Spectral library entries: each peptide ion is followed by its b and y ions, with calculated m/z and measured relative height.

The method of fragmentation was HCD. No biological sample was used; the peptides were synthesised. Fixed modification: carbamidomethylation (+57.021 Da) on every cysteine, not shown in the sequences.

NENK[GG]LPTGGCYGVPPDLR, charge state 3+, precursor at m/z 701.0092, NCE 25
175.12 30 (y1), 244.09 80 (b2), 288.20 180 (y2), 299.17 260 (y5^2+), 357.18 20 (b5^2+)
358.14 30 (b3), 403.23 20 (y3), 500.28 60 (y4), 513.25 20 (b9^2+), 597.34 999 (y5)
600.27 60 (b4), 674.80 10 (b11^2+), 694.84 200 (y13^2+), 696.40 50 (y6), 703.31 30 (b12^2+)
713.36 170 (b5), 751.38 70 (y14^2+), 752.85 20 (b13^2+), 753.43 260 (y7), 801.37 10 (b14^2+)
911.46 20 (b7), 916.49 110 (y8), 929.47 30 (y16^2+), 1025.50 20 (b9), 1076.52 20 (y9)
1185.53 20 (b10), 1190.56 30 (y11), 1291.61 20 (y12), 1388.66 60 (y13), 1405.62 10 (b12)
1504.68 20 (b13)

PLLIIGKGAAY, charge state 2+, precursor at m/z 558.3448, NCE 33
182.08 190 (y1), 211.14 999 (b2), 253.12 70 (y2), 324.23 659 (b3), 381.18 10 (y4)
432.29 10 (b9^2+), 437.31 200 (b4), 509.27 130 (y5), 550.40 50 (b5), 566.29 430 (y6)
679.38 460 (y7), 792.46 250 (y8), 863.57 30 (b9), 905.55 270 (y9), 934.61 30 (b10)
1018.63 60 (y10)

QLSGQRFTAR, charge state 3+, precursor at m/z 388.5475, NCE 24
175.12 30 (y1), 242.15 10 (b2), 246.16 20 (y2), 325.69 40 (y5^2+), 347.20 30 (y3)
389.72 70 (y6^2+), 418.23 290 (y7^2+), 461.75 999 (y8^2+), 494.27 30 (y4), 495.26 10 (b9^2+)
518.29 110 (y9^2+)

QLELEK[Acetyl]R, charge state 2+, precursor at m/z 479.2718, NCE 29
175.12 210 (y1), 242.15 120 (b2), 294.18 70 (y4^2+), 345.22 470 (y2), 371.19 60 (b3)
474.27 709 (y3), 587.35 699 (y4), 716.39 999 (y5), 829.48 110 (y6)

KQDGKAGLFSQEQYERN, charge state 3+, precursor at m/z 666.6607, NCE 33
133.06 999 (y1), 257.16 195 (b2), 289.16 536 (y2), 343.19 49 (b7^2+), 355.17 98 (y5^2+)
372.19 317 (b3), 399.73 98 (b8^2+), 418.20 487 (y3), 429.21 146 (b4), 473.26 122 (b9^2+)
483.72 24 (y7^2+), 516.78 122 (b10^2+), 527.23 49 (y8^2+), 557.30 219 (b5), 580.81 98 (b11^2+)
581.27 878 (y4), 628.34 73 (b6), 645.33 122 (b12^2+), 685.36 122 (b7), 709.33 902 (y5)
785.39 24 (y13^2+), 798.45 195 (b8), 813.90 98 (y14^2+), 838.37 902 (y6), 871.41 146 (y15^2+)
935.44 98 (y16^2+), 945.52 146 (b9), 966.43 366 (y7), 1032.55 73 (b10), 1053.46 707 (y8)
1200.53 244 (y9)

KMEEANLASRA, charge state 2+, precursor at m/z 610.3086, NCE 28
246.16 21 (y2), 260.14 183 (b2), 333.19 86 (y3), 389.19 118 (b3), 404.23 236 (y4)
517.31 140 (y5), 518.23 97 (b4), 546.26 54 (y10^2+), 565.78 183 (b10^2+), 589.27 75 (b5)
631.35 301 (y6), 702.39 355 (y7), 816.39 75 (b7), 831.43 387 (y8), 887.43 75 (b8)
960.47 999 (y9), 1091.52 880 (y10)

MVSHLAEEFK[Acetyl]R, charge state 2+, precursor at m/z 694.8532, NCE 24
175.12 70 (y1), 231.12 80 (b2), 318.15 30 (b3), 345.22 30 (y2), 455.21 230 (b4)
492.29 100 (y3), 536.28 500 (y8^2+), 568.29 400 (b5), 579.80 999 (y9^2+), 621.34 150 (y4)
629.33 150 (y10^2+), 639.33 140 (b6), 750.38 270 (y5), 768.37 90 (b7), 821.42 909 (y6)
897.41 70 (b8), 934.50 500 (y7), 1044.48 20 (b9), 1071.56 80 (y8), 1158.59 210 (y9)
1214.59 50 (b10), 1257.66 20 (y10)

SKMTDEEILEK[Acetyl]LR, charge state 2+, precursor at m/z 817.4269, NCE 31
175.12 180 (y1), 216.13 490 (b2), 288.20 60 (y2), 347.17 310 (b3), 448.22 50 (b4)
458.31 180 (y3), 563.25 60 (b5), 587.35 260 (y4), 700.44 410 (y5), 773.91 50 (y12^2+)
813.52 350 (y6), 934.42 40 (b8), 942.56 999 (y7), 1047.50 30 (b9), 1071.60 440 (y8)
1186.63 420 (y9), 1287.68 909 (y10), 1418.72 749 (y11)

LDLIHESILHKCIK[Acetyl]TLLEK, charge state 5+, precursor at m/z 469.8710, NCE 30
147.11 420 (y1), 229.12 380 (b2), 276.16 210 (y2), 342.20 70 (b3), 389.24 410 (y3)
437.92 70 (y10^3+), 502.32 250 (y4), 587.85 80 (y9^2+), 603.37 470 (y5), 615.34 70 (b15^3+)
631.02 999 (y15^3+), 656.38 380 (y10^2+), 668.72 390 (y16^3+), 712.92 90 (y11^2+), 773.48 70 (y6)
808.42 90 (b7), 877.50 230 (y14^2+), 1046.59 170 (y8)

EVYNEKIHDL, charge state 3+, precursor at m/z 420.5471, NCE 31
132.10 569 (y1), 247.13 480 (y2), 377.71 230 (y6^2+), 384.19 999 (y3), 434.73 629 (y7^2+)
497.27 400 (y4), 516.26 759 (y8^2+), 625.37 470 (y5), 754.41 480 (y6), 868.45 490 (y7)

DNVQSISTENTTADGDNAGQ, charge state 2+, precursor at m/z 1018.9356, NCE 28
147.08 480 (y1), 204.10 519 (y2), 230.08 999 (b2), 275.14 210 (y3), 329.15 619 (b3)
389.18 140 (y4), 457.20 240 (b4), 544.24 360 (b5), 561.23 160 (y6), 657.32 150 (b6)
676.25 350 (y7), 744.35 140 (b7), 747.29 290 (y8), 848.34 280 (y9), 1380.55 170 (y14)

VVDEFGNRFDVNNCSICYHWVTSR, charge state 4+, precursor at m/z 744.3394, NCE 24
199.14 254 (b2), 314.17 79 (b3), 363.20 32 (y3), 443.21 48 (b4), 462.27 32 (y4)
554.75 32 (y8^2+), 590.28 48 (b5), 648.35 48 (y5), 654.81 63 (y10^2+), 734.83 63 (y11^2+)
776.68 16 (y18^3+), 785.41 32 (y6), 791.85 48 (y12^2+), 795.69 190 (y19^3+), 844.71 206 (y20^3+)
848.87 63 (y13^2+), 887.73 111 (y21^3+), 898.40 32 (y14^2+), 926.07 999 (y22^3+), 948.47 32 (y7)
959.09 111 (y23^3+), 1108.50 32 (y8)

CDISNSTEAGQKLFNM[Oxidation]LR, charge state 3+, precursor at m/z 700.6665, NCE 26
276.06 480 (b2), 288.20 13 (y2), 389.15 228 (b3), 469.27 25 (y7^2+), 476.18 38 (b4)
549.28 25 (y4), 561.81 25 (y9^2+), 597.33 63 (y10^2+), 661.85 51 (y11^2+), 696.35 63 (y5)
712.37 114 (y12^2+), 755.89 177 (y13^2+), 809.43 63 (y6), 812.91 291 (y14^2+), 856.43 999 (y15^2+)
912.97 468 (y16^2+), 970.48 89 (y17^2+), 1122.61 25 (y9)